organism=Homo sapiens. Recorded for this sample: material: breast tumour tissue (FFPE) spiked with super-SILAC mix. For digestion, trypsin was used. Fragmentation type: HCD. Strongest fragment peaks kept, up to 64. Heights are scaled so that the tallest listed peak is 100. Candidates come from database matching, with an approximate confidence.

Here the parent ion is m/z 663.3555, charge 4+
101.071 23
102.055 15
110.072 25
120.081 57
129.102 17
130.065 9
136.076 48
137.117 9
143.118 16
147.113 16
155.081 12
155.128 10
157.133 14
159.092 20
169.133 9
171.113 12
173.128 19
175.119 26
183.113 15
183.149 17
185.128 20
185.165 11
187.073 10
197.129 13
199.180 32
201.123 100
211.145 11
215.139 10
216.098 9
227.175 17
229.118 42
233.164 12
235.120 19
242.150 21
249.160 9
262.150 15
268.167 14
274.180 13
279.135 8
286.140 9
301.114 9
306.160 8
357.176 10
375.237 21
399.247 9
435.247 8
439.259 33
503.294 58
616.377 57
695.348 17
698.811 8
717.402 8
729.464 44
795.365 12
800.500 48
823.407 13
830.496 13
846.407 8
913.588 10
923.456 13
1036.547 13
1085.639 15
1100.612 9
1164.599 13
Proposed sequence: DIIPHPSYLQEGSQGDIALLQLSR
Confidence in the match: 0.99
Lower-ranked matches: none in contention
Precursor mass error: +6.3 ppm; Explained intensity: 67%; Cleavages seen: 14 of 23; Species: Homo sapiens; Order taken from the database: D1-I2, I3-P4, H5-Y8, E11-Q14, G15-D16
Assignments: imm(Q) (101.071), imm(E) (102.055), imm(H) (110.072), imm(Y) (136.076), int IA-CO (157.133), y1 (175.119), int IP-CO (183.149), int IA (185.128), int EG (187.073), int II-CO (199.180), a2 (201.123), int IP (211.145), int SQ (216.098), int II (227.175), b2 (229.118), int PH (235.120), int LQ (242.150), y2 (262.150), int GDI (286.140), int QGD (301.114), int GDIA (357.176), y3 (375.237), b4 (439.259), y4 (503.294), y5 (616.377), int PHPSYL (695.348), y6 (729.464), y7 (800.500), y8 (913.588), b8 (923.456), b9 (1036.547), y10 (1085.639), b10 (1164.599)